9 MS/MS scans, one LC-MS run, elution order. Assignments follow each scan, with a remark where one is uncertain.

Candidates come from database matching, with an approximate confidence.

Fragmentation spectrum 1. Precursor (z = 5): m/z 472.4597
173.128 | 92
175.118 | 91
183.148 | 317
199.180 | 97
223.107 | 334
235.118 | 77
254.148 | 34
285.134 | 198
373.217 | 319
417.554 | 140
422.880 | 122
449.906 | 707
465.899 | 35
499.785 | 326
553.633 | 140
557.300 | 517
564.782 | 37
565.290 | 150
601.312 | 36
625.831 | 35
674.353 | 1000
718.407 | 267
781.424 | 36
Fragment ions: y1 (175.118); int. PH (235.118); b3-H2O (254.148); y10+++ (417.554); y11+++ (449.906); y8++ (499.785); y14+++ (553.633); y9++ (557.300); b6 (601.312); y10++ (625.831); y11++ (674.353)
Peptide call: IASITDVTPIPHN[Deamidated]GC[Carbamidomethyl]RPPKKR - 0.90
Error: -0.7 ppm | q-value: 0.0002 | Taxon: Pseudomonas putida

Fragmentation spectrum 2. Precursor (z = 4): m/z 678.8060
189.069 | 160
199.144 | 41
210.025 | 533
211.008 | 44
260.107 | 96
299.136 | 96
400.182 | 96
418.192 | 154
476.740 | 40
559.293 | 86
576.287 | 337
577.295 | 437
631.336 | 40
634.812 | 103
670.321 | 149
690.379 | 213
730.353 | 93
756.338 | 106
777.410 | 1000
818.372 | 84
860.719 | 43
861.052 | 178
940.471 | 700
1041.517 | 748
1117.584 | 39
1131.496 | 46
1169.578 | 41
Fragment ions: b2 (189.069); b3 (260.107); y18+++ (670.321); y6 (730.353); y24+++ (860.719); y24+++ isotope (861.052); y10 (1131.496)
Peptide call: MGAWAADSKSHVAHMTQGDFYGSEK isolated at M+1 - 0.75

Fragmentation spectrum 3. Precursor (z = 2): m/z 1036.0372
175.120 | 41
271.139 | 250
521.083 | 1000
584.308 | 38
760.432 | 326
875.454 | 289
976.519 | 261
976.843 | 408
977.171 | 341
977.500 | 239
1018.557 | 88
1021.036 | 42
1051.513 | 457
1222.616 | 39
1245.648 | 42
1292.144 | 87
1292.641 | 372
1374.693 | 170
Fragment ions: y1 (175.120); b3 (271.139); b6 (584.308); y7 (760.432); y8 (875.454); y11 (1245.648); y12 (1374.693)
Peptide call: AQALAEIEQELN[Deamidated]SAKDALR - 0.85
Error: +0.3 ppm | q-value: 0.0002 | Taxon: Pseudomonas putida

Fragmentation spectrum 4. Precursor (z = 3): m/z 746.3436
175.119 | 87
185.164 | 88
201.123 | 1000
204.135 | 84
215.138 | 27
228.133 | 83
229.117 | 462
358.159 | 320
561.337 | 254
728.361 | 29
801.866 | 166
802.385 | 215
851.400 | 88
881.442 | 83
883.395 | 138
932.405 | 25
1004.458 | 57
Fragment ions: a2 (201.123); y2 (204.135); b2 (229.117); b3 (358.159); y5 (561.337); y13++ (801.866); y14-CH4SO++ (851.400); y14++ (883.395); y16++ (1004.458)
Peptide call: DIELYSMC[Carbamidomethyl]EHHM[Oxidation]LPFIGK isolated at M+1 - 0.45; alternatively DIELYSM[Oxidation]C[Carbamidomethyl]EHHMLPFIGK isolated at M+1 - 0.40
The fragments leave the site open.
Taxon: Pseudomonas putida

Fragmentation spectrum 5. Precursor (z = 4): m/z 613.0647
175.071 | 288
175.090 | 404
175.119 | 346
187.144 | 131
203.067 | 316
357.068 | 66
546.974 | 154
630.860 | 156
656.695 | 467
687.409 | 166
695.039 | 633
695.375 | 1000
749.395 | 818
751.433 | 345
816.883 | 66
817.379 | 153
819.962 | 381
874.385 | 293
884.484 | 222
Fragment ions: a2 (175.071); y1 (175.119); b2 (203.067); y13+++ (546.974); y10++ (630.860); y16+++ (656.695); y11++ (687.409); y17+++ (695.039); y17+++ isotope (695.375); y18+++ (749.395); y12++ (751.433); b14++ (817.379); y13++ (819.962); y14++ (884.484)
Peptide call: SDYDSLEHQLALFNREINKR isolated at M+1 - 0.99
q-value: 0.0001 | Taxon: Pseudomonas putida

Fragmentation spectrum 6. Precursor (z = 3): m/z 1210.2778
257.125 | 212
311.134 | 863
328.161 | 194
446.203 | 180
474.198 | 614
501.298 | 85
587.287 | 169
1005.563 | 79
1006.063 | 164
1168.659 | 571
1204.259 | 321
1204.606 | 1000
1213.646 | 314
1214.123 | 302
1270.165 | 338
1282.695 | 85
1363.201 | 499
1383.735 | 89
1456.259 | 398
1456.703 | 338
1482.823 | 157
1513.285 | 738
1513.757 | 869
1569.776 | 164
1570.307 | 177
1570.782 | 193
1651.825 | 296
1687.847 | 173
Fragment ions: b2 (257.125); b3-NH3 (311.134); b3 (328.161); b4-NH3 (474.198); y5 (501.298); b5-NH3 (587.287); y20++ (1005.563); y20++ isotope (1006.063); y12 (1168.659); precursor-H2O+++ (1204.259); precursor-NH3+++ (1204.606); y24++ (1213.646); y25++ (1270.165); y13 (1282.695); y26++ (1363.201); y14 (1383.735); y28++ (1456.259); y15 (1482.823); y29++ (1513.285); y30++ (1569.776)
Peptide call: QQAYINGEWLDADN[Deamidated]GQTIKVTNPATGEVIGTVPK - 0.80

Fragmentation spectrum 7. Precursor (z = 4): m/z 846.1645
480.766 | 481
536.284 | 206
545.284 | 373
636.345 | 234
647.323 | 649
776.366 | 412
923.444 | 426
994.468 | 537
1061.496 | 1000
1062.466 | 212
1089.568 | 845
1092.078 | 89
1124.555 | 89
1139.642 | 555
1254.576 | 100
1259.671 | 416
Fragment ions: b10++ (480.766); b11-H2O++ (536.284); b11++ (545.284); b7 (636.345); y5 (647.323); y6 (776.366); y7 (923.444); y8 (994.468); y19++ (1061.496); b11 (1089.568); y10 (1254.576); b13 (1259.671)
Peptide call: HALGLGSPNIEVAPAGQSLGEQMEAFEAQC[Carbamidomethyl]LR isolated at M+1 - 0.90
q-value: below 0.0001 | Taxon: Pseudomonas putida

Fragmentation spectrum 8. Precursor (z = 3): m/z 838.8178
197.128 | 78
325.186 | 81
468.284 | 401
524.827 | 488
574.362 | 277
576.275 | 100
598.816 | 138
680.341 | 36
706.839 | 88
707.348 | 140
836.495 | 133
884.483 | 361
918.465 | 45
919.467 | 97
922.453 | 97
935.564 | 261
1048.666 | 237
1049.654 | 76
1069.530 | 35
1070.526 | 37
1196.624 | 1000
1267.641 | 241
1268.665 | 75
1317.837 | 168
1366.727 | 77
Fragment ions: b9++ (468.284); b10++ (524.827); b11++ (574.362); y11++ (598.816); b8 (836.495); y8 (884.483); b9 (935.564); y11 (1196.624); y13 (1366.727)
Peptide call: RLGLAPIDVLVVAPSQPLDEIAAR isolated at M+1 - 0.85
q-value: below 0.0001 | Taxon: Pseudomonas putida

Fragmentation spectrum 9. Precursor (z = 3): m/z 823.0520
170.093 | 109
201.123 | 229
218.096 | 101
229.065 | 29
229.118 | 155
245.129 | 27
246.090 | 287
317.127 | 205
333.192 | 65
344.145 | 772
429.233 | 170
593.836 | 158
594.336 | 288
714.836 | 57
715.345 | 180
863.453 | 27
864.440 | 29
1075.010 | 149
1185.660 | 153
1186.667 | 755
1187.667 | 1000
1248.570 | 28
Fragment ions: a2 (218.096); b2-NH3 (229.065); b2 (246.090); b3 (317.127); y2 (333.192); y17++ (1075.010); y10 (1248.570)
Peptide call: NMAPFVELEWGHDAYQLMWK isolated at M+2 - 0.60

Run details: Taxonomy: Pseudomonas putida KT2440. The sample: strain: PaW85 (KT2440 isogenic); material: whole cells; genotype: truA deletion; medium: M9 glucose + casamino acids; time: mid-log phase. Digest: trypsin. The instrument was LTQ Orbitrap XL.